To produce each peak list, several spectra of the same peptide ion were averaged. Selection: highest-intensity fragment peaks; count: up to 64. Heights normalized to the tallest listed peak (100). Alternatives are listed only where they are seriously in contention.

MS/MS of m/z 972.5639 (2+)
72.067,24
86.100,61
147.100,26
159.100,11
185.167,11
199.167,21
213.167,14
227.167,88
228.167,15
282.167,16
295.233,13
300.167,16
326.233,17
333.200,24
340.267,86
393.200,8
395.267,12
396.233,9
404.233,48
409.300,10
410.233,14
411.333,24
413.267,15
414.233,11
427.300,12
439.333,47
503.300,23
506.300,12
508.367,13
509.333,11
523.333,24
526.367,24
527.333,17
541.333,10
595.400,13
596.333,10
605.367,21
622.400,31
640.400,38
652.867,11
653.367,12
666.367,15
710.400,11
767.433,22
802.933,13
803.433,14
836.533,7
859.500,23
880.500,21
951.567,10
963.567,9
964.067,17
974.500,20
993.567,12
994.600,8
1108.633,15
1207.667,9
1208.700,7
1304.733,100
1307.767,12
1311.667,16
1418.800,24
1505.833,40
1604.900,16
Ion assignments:
333.200	y_2
404.233	y_3
503.300	y_4
666.367	y_5
767.433	y_6
880.500	y_7
993.567	y_8
1108.633	y_9
1207.667	y_10
1304.733	y_11
652.867	y_11(2+)
1418.800	y_12
1505.833	y_13
1604.900	y_14
802.933	y_14(2+)
859.500	y_15(2+)
227.167	b_2
340.267	b_3
439.333	b_4
526.367	b_5
640.400	b_6
836.533	b_8
951.567	b_9
508.367	b_5-H2O
622.400	b_6-H2O
411.333	a_4
963.567	p-H2O(2+)
964.067	p-NH3(2+)
414.233	internal-IVSN
86.100	imm L/I
228.167	b_2+i
653.367	y_11(2+)+i
803.433	y_14(2+)+i
Call: LLIVSNPVDILTYVAWK (confidence 80%) / IIIVSNPVDILTYVAWK (confidence 15%)

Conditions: The sample was obtained from Rattus norvegicus. The spectra were recorded with CID fragmentation.